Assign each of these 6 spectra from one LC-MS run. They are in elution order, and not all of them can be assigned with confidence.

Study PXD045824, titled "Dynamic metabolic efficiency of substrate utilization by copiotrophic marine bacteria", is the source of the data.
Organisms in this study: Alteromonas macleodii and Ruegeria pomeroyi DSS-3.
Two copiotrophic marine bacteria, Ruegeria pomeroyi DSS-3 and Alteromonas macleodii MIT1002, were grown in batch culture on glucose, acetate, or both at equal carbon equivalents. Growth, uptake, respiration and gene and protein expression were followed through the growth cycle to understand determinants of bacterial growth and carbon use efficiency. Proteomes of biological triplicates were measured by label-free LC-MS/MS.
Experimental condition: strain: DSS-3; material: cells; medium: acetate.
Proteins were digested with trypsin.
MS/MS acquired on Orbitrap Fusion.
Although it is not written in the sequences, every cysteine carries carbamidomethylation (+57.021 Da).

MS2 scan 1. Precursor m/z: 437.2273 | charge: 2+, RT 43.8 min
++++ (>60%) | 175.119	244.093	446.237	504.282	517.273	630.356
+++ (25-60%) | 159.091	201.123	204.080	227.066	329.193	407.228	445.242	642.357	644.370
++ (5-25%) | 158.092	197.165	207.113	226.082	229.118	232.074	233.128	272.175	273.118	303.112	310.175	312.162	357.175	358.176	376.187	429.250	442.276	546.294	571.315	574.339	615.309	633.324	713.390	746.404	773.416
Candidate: DQLAGVDR
Assignment confidence: highly likely
Explained peaks:
- y1-NH3, 158.092
- y1, 175.119
- b2-H2O, 226.082
- b2-NH3, 227.066
- b2, 244.093
- y2-NH3, 273.118
- b3, 357.175
- y4, 446.237
- y5, 517.273
- y6, 630.356

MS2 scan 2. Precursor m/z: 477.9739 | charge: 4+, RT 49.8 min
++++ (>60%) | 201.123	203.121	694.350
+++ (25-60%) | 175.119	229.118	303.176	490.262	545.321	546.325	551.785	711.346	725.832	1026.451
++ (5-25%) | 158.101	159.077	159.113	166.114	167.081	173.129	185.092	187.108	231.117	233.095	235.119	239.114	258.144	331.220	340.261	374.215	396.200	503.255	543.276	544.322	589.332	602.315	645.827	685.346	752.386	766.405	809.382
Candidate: VEMVSVTHPDHSDAEQK
Assignment confidence: about even
Explained peaks:
- a2, 201.123
- b2, 229.118
- y2-NH3, 258.144
- y13(2+), 725.832
- y9, 1026.451

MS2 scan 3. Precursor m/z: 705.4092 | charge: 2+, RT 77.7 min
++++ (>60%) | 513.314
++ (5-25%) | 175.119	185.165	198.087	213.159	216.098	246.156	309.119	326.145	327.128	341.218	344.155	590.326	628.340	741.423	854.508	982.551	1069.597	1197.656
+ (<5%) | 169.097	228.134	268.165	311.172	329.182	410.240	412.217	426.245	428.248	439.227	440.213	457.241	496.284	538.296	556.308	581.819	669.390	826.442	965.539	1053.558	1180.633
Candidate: LVQSQIIDPAVAR
Assignment confidence: almost certain
Explained peaks:
- internal PA, 169.097
- y1, 175.119
- a2, 185.165
- internal QS-H2O, 198.087
- b2, 213.159
- internal QS, 216.098
- internal VQ, 228.134
- y2, 246.156
- internal PAV, 268.165
- internal SQI-H2O, 311.172
- internal QSQ-H2O, 326.145
- internal SQI, 329.182
- b3, 341.218
- internal QSQ, 344.155
- b4-H2O, 410.240
- b4, 428.248
- internal QSQI, 457.241
- y5-NH3, 496.284
- y5, 513.314
- b5-H2O, 538.296
- b5, 556.308
- y11-H2O(2+), 590.326
- y6, 628.340
- b6, 669.390
- y7, 741.423
- y8, 854.508
- y9-NH3, 965.539
- y10, 1069.597
- y11-NH3, 1180.633
- y11, 1197.656

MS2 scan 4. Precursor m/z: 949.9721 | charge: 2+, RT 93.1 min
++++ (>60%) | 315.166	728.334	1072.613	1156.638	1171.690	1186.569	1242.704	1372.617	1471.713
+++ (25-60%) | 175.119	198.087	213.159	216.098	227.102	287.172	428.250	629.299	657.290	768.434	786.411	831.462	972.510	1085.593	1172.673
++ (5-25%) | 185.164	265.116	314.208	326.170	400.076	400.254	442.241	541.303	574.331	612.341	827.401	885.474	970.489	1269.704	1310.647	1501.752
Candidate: GSAVIVGEPSMMQAVTGHK
Assignment confidence: highly likely
Explained peaks:
- b3-H2O, 198.087
- b3, 216.098
- a4, 287.172
- b4, 315.166
- a5, 400.254
- b5, 428.250
- y4, 442.241
- y5, 541.303
- y6, 612.341
- y11, 1186.569
- y14, 1471.713

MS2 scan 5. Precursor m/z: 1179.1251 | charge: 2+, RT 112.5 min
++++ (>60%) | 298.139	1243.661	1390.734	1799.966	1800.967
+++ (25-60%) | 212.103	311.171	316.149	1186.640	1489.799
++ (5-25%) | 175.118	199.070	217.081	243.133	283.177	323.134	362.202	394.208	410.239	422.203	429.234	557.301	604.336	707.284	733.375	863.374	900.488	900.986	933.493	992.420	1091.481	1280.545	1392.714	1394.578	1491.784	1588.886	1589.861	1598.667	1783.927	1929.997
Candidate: DTVIEPNVVFGPGVTVESGATIR
Assignment confidence: almost certain
Explained peaks:
- y1, 175.118
- b2-H2O, 199.070
- internal PN, 212.103
- b2, 217.081
- internal IE, 243.133
- b3-H2O, 298.139
- internal PNV, 311.171
- b3, 316.149
- internal PNVV, 410.239
- b4, 429.234
- y6, 604.336
- y7, 733.375
- y18(2+), 900.488
- y18(2+) isotope, 900.986
- y9, 933.493
- y12, 1186.640
- y13, 1243.661
- y14, 1390.734
- y15, 1489.799
- y16, 1588.886
- y18, 1799.966
- y18 isotope, 1800.967
Likely also present: VNDGPFEGFDGMVEGVDDDSQK, charge 2, m/z 1179.00; its peaks: y3 362.202, y6 707.284, y8 863.374, y9 992.420, y10 1091.481, y13 1394.578, y15 1598.667

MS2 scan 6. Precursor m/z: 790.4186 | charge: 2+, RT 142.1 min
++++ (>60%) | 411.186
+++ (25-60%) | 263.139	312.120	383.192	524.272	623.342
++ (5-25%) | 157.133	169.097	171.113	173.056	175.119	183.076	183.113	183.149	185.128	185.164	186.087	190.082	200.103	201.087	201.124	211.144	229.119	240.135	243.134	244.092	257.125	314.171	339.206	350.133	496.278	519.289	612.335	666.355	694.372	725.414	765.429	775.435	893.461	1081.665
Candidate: (pyro)-QAEVIVAQAELIAANG
Assignment confidence: almost certain
Explained peaks:
- internal IA-CO, 157.133
- internal VA, 171.113
- y2-NH3, 173.056
- b2, 183.076
- internal IA, 185.128
- internal AN, 186.087
- y2, 190.082
- internal AQ, 200.103
- internal AE, 201.087
- internal EV-CO, 201.124
- internal EV, 229.119
- internal EL, 243.134
- y3-NH3, 244.092
- internal AAN, 257.125
- b3, 312.120
- internal AEL, 314.171
- a4, 383.192
- b4, 411.186
- a5, 496.278
- b5, 524.272
- b6, 623.342
- b7, 694.372
- b9, 893.461